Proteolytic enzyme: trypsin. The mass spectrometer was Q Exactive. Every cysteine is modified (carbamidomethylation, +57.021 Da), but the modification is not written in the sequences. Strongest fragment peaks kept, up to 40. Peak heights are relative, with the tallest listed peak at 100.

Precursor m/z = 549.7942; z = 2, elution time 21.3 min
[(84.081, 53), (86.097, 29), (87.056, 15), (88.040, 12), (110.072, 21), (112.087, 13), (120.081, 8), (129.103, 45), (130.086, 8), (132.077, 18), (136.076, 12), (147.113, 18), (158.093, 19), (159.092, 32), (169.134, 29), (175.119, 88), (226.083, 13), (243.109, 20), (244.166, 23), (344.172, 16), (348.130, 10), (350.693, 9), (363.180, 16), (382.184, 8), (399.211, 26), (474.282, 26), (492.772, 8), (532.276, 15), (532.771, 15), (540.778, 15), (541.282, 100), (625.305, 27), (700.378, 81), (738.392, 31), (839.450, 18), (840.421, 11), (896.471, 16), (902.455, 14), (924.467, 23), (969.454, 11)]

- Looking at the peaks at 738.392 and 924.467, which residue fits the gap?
  Gap: 186.075 | Match: tryptophan (W) | Residue mass: 186.079

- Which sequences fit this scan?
  NQRPELWR
Match probability: 0.99

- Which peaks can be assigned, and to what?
  541.28 = prec-NH3++ | 175.12 = y1 | 700.38 = y5 | 159.09 = imm W | 738.39 = b6 | 86.10 = imm L/I | 625.31 = b5 | 399.21 = b3 | 474.28 = y3 | 924.47 = b7 | 243.11 = b2 | 158.09 = y1-NH3 | 839.45 = y6-NH3 | 344.17 = y2-NH3 | 896.47 = a7 | 87.06 = a1 | 226.08 = b2-NH3 | 112.09 = imm R-NH3 | 350.69 = y5++ | 382.18 = b3-NH3 | 492.77 = y7++

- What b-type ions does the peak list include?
  b2, b3, b5, b6 and b7.

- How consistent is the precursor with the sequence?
  Using the theoretical m/z of 549.7938, one obtains an error of +0.7 ppm.

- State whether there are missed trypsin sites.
  There are none.